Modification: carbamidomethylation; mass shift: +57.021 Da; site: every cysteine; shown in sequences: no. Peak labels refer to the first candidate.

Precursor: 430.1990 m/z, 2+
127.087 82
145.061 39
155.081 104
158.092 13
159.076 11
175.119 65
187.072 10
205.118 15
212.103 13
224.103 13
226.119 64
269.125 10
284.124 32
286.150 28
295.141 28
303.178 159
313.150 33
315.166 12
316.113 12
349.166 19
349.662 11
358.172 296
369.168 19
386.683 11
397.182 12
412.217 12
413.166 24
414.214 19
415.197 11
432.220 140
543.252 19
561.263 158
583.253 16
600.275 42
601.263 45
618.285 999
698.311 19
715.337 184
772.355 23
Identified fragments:
m/z 618.29: y5
m/z 358.17: y6++
m/z 715.34: y6
m/z 303.18: y2
m/z 561.26: y4
m/z 432.22: y3
m/z 155.08: internal-GP
m/z 127.09: internal-GP-CO
m/z 175.12: y1
m/z 601.26: y5-NH3
m/z 600.28: y5-H2O
m/z 145.06: b2
m/z 284.12: internal-PGE
m/z 286.15: y2-NH3
m/z 413.17: internal-PGEE
m/z 772.36: y7
m/z 414.21: y3-H2O
m/z 543.25: y4-H2O
m/z 698.31: y6-NH3
m/z 349.17: y6-H2O++
m/z 224.10: b3-H2O
m/z 158.09: y1-NH3
m/z 212.10: internal-GPG
m/z 316.11: internal-GEE
m/z 349.66: y6-NH3++
m/z 159.08: internal-GE-CO
m/z 415.20: y3-NH3
m/z 386.68: y7++
m/z 187.07: internal-GE
Sequence: SGPGEEQR (very strong, 99%)
Modified residues: none | Formula: C33H54N12O15 | Bond coverage: 7 of 7 | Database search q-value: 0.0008 | From protein: Sestrin-2 (SESN2, P58004) | Neutral mass: 858.383 Da | Order not fixed by the main ion series: none

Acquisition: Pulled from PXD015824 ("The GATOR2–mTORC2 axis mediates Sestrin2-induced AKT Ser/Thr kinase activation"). Source species: Homo sapiens. Sample details: strain: HepG2; material: cell lysate; extract: anti-Flag pull-down; time: 24 h after adenovirus. The proteins were cleaved with trypsin. Spectra were acquired by HCD fragmentation; the instrument was Orbitrap Fusion.